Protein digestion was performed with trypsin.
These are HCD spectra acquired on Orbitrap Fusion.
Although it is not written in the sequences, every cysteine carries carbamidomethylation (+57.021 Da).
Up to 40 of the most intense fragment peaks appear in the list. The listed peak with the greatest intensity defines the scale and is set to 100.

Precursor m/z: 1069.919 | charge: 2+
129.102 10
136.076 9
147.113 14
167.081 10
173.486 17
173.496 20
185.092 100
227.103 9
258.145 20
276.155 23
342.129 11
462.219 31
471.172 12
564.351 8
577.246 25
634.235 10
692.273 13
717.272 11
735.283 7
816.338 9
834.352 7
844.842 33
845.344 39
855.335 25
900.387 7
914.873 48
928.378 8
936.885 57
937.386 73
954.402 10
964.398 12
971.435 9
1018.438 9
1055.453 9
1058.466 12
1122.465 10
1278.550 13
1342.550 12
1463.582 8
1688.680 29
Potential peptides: no reliable match